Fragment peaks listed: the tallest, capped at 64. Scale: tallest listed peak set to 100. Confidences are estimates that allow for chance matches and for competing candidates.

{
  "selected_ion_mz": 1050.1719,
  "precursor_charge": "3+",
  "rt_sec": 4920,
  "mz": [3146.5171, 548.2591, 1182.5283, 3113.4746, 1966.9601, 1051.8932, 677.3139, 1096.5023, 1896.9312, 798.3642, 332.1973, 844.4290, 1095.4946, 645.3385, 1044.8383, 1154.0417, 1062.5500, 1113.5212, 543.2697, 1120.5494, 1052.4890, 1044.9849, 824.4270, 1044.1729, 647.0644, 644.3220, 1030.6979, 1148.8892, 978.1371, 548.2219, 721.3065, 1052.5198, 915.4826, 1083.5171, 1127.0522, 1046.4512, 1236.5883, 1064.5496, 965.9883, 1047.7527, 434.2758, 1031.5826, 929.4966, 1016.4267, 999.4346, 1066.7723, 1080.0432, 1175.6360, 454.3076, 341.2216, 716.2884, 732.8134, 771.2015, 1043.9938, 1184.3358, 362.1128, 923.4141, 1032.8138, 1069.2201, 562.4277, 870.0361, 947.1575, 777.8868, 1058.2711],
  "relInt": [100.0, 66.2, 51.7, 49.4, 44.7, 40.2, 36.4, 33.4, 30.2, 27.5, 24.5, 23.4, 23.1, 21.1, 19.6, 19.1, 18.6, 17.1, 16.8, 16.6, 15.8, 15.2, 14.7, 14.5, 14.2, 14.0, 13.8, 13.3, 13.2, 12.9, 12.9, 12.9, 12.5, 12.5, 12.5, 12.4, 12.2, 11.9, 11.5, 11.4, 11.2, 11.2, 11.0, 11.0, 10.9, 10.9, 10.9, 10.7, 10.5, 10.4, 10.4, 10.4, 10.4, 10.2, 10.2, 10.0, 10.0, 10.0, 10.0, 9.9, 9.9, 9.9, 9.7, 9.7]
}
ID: SILNDTSIAFLESYLNNASPTGYESEGQK
Estimated probability: 90%
Other contenders: none in contention
Formula: C137H210N34O51
Precursor mass error: +1.7 ppm
Intensity explained: 33%
Source protein: Putative aminopeptidase FrvX (SAMN05444388_1213, A0A1M5VX48)
Species: Flavobacterium johnsoniae
Neutral mass: 3147.494 Da
Order not fixed by the main ion series: S1-D5, S7-I8, E12-A18, P20-Y23, S25-E26, G27-K29
Peak annotations: {"332.1973": "y(3)+", "548.2591": "y(5)+", "677.3139": "y(6)+", "1095.4946": "y(10)+", "1182.5283": "y(11)+", "1043.9938": "y(19)++", "543.2697": "b(5)+", "644.3220": "b(6)+", "844.4290": "b(8)+", "915.4826": "b(9)+", "1062.5500": "b(10)+", "1175.6360": "b(11)+", "1966.9601": "b(18)+", "732.8134": "y(14)-NH3++", "1044.1729": "precursor-H2O+++", "341.2216": "int(ILN)"}

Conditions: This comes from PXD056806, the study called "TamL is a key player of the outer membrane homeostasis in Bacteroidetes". Organism: Flavobacterium johnsoniae. Conditions of this sample: medium: CYE medium. The proteins underwent trypsin digestion. Acquired on timsTOF Pro.